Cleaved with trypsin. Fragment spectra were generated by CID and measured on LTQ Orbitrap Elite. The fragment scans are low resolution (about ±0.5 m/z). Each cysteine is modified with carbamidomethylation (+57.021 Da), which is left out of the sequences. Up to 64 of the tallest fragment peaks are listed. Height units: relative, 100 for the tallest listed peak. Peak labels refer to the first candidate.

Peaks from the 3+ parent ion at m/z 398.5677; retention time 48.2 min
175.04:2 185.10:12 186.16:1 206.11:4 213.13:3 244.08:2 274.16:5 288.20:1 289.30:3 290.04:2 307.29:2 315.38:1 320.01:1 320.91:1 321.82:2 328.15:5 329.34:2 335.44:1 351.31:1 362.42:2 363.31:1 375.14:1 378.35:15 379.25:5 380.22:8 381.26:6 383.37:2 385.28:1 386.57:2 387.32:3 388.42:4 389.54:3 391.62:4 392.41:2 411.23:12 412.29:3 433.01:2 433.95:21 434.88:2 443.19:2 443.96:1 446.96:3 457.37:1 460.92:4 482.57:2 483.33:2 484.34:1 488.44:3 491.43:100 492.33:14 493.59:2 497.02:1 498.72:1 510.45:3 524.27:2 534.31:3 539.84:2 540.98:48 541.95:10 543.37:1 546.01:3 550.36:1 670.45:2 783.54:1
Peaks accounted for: {"y1": 175.04, "y2": 274.16, "y3": 411.23, "y4": 524.27, "y6²⁺": 433.95, "y7²⁺": 491.43, "y8²⁺": 540.98, "b2": 213.13, "b3": 328.15, "b7²⁺": 460.92, "b8²⁺": 510.45, "a2": 185.10, "y3 isotope": 412.29}
Peptide: LVDRWLHVR
Estimated confidence: confident
PTMs: none
Chemical formula: C55H88N18O12
Share of listed intensity explained: 60%
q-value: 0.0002
Neutral mass: 1192.681 Da
Order not shown by the fragments: R4-W5